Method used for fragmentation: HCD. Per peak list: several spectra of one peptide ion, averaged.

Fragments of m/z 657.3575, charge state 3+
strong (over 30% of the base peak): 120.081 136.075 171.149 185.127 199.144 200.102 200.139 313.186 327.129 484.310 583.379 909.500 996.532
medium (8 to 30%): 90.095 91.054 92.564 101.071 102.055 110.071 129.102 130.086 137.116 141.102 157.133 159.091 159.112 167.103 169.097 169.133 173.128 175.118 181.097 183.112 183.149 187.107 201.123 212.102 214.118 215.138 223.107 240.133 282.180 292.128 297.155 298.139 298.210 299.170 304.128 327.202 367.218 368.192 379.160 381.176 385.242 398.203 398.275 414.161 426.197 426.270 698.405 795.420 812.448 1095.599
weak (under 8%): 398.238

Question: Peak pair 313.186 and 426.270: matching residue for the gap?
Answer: That is a gap of 113.084, so it matches leucine or isoleucine (L/I) (residue mass 113.084).

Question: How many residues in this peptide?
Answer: Peptide length = 18 residues.

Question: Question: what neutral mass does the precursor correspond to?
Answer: In daltons, 1969.051, from (m/z − 1.00728) × 3.

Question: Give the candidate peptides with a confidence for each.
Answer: VVNIASYQVSPNDVVSIR(+10) - near certain, 99%

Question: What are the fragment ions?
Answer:
136.075,Y immonium
909.500,y8
171.149,a2
583.379,y5
185.127,y1
313.186,b3
996.532,y9
327.129,internal PND
484.310,y4
199.144,b2
812.448,y7
101.071,Q immonium
698.405,y6
385.242,y3
214.118,internal VN
292.128,internal YQ
183.112,internal SI-18
1095.599,y10
299.170,internal NIA
426.197,internal PNDV
169.097,internal VS-18
212.102,internal PN
173.128,internal SI-28
187.107,internal VS
201.123,internal SI
414.161,internal SPND
426.270,b4
327.202,internal VNI
159.112,internal VS-28
298.210,y2
398.275,a4
398.203,internal VSPN
379.160,internal SYQ
795.420,y7-17
398.238,internal VNIA

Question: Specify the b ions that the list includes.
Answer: b2, b3 and b4.

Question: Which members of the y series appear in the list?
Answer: y1, y2, y3, y4, y5, y6, y7, y8, y9 and y10.

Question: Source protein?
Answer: Small ribosomal subunit protein uS4 (rpsD, P0A7V8), residues 129 to 146.